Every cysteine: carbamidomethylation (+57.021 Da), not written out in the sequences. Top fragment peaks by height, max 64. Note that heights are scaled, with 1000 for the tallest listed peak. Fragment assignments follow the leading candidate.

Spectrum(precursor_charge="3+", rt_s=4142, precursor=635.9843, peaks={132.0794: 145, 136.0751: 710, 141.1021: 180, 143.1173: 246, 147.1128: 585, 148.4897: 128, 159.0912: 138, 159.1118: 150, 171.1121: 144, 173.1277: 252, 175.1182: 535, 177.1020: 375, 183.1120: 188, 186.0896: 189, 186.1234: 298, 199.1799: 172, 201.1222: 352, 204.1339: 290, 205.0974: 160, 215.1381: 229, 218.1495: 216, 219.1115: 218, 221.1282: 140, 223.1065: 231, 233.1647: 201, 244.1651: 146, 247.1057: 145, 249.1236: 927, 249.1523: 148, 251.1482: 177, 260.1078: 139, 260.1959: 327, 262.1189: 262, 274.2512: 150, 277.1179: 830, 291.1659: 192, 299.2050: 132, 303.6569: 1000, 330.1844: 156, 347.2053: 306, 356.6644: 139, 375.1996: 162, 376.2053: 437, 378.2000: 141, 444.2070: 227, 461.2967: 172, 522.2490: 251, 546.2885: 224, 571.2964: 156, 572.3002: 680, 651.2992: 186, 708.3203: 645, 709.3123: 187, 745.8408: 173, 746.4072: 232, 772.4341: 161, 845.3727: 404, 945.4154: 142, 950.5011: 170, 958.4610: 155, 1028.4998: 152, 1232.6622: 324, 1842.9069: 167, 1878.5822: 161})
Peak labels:
  147.1128 y1
  186.1234 y2-H2O
  204.1339 y2
  249.1236 a2
  277.1179 b2
  291.1659 y3
  299.2050 internal-LGK
  378.2000 y4
  522.2490 y6
  651.2992 y7
  708.3203 y8
  845.3727 y9
  958.4610 y10
Suggested sequence: FELGKLMELHGEGSSSGK [secure, 99%]
Monoisotopic mass: 1904.9302 Da; Intensity explained: 29%; Protein match: Small ribosomal subunit protein eS1 (RPS3A, P61247); Taxon: Homo sapiens

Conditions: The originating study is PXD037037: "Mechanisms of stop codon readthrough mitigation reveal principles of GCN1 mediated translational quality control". Organisms in this study: Caenorhabditis elegans and Homo sapiens. The digesting enzyme was trypsin. The peptide ions were fragmented by HCD; the mass spectrometer was Q Exactive HF.